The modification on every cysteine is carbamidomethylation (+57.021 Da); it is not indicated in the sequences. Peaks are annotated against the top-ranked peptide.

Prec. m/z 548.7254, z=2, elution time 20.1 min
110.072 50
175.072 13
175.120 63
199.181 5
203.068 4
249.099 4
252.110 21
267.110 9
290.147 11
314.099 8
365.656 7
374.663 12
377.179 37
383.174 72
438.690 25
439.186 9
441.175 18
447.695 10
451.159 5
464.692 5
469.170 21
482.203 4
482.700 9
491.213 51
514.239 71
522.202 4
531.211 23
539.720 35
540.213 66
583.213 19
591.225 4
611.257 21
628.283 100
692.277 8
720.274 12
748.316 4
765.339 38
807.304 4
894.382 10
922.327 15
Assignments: immonium H at 110.072 | a2 at 175.072 | y1 at 175.120 | b2 at 203.068 | int EH-H2O at 249.099 | int HN at 252.110 | int EH at 267.110 | y2 at 290.147 | b3-H2O at 314.099 | y6-NH3++ at 374.663 | y3 at 377.179 | y6++ at 383.174 | y7-H2O++ at 438.690 | y7-NH3++ at 439.186 | a4 at 441.175 | y7++ at 447.695 | b4-H2O at 451.159 | b4 at 469.170 | y8-H2O++ at 482.203 | y8-NH3++ at 482.700 | y8++ at 491.213 | y4 at 514.239 | precursor-H2O++ at 539.720 | precursor-NH3++ at 540.213 | b5 at 583.213 | y5-NH3 at 611.257 | y5 at 628.283 | a6 at 692.277 | b6 at 720.274 | y6-NH3 at 748.316 | y6 at 765.339 | b7 at 807.304 | y7 at 894.382 | b8 at 922.327
Best hit: DSEHNHSDR (near certain, 99%)
Modifications: none; Error: +3.0 ppm; Share of listed intensity explained: 95%; Cleavages seen: 8 of 8; Species: Homo sapiens

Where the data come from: Material from Homo sapiens was analysed. The fragments were produced by HCD.